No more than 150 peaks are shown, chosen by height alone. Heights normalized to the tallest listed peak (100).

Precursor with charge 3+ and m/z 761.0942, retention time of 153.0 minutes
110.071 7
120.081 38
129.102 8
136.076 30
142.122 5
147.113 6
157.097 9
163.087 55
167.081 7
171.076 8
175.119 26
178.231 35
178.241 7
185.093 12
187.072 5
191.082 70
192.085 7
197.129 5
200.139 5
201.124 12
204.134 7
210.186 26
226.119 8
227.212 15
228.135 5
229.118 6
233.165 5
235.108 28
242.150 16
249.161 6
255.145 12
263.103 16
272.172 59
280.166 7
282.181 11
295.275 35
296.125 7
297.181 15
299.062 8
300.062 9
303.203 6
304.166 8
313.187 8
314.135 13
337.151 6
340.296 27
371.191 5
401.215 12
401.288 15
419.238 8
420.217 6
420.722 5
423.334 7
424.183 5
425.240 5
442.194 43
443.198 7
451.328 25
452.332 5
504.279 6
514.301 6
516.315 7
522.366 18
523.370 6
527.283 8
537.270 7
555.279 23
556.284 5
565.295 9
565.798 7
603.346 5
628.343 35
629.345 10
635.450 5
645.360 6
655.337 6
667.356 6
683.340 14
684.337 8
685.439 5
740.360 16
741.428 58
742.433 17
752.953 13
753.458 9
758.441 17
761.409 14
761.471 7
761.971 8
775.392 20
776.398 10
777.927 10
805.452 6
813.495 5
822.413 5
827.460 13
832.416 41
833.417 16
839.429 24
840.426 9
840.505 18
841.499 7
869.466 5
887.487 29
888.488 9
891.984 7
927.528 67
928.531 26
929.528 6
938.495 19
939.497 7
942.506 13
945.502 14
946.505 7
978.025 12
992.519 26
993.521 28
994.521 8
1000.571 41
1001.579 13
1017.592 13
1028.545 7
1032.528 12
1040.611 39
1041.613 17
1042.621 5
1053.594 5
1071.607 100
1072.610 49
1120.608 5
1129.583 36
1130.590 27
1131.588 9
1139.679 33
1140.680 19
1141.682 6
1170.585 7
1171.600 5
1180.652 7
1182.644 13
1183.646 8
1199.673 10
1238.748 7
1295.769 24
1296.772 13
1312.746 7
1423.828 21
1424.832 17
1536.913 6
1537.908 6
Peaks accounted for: 175.12 is y1+ +R, 272.17 is y2+ +P, 514.30 is y4+ +LE, 628.34 is y5+ +N, 741.43 is y6+ +I, 927.53 is y8+ +SV, 1040.61 is y9+ +I, 1139.68 is y10+ +V, 1238.75 is y11+ +V, 1295.77 is y12+ +G, 1423.83 is y13+ +Q, 1536.91 is y14+ +I, 191.08 is b1+ +[Carbamyl]-F, 304.17 is b2+ +L, 401.22 is b3+ +P, 255.15 is y2-NH3+, 163.09 is a1+, 296.13 is int PSE-H2O, 314.14 is int PSE, 371.19 is int EQI, 442.19 is int PSEQ, 555.28 is int PSEQI, 683.34 is int PSEQIQ, 120.08 is imm F, 192.09 is b1+ isotope, 443.20 is int PSEQ isotope, 556.28 is int PSEQI isotope, 629.35 is y5+ isotope, 742.43 is y6+ isotope, 928.53 is y8+ isotope, 929.53 is y8+ 2nd isotope, 1041.61 is y9+ isotope, 1042.62 is y9+ 2nd isotope, 1140.68 is y10+ isotope, 1141.68 is y10+ 2nd isotope, 1296.77 is y12+ isotope, 1424.83 is y13+ isotope, 1537.91 is y14+ isotope
Peptide matches:
#1 [Carbamyl]-FLPSEQIQGVVISVINLEPR (prob. 90%)
Theoretical neutral mass: 2280.2478 Da
Precursor mass error: +5.7 ppm
Bonds covered: 15 of 19
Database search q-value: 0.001
Species: Homo sapiens
Observed mass: 2280.261 Da
Stretches of unproven order: S4-Q6, S13-V14, L17-E18

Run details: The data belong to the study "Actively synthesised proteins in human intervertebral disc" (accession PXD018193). Species: Homo sapiens. Sample conditions: material: annulus fibrosus; clinical group: adolescent idiopathic scoliosis (young, non-degenerated); treatment: ex vivo explant culture with heavy arginine and lysine in hypoxia (1% oxygen); time: 7 days; medium: arginine- and lysine-free alpha-MEM with 10% dialysed FBS, Arg6 and Lys4. The peptides come from proteins digested with trypsin. Run on Orbitrap Fusion Lumos, fragmented with HCD.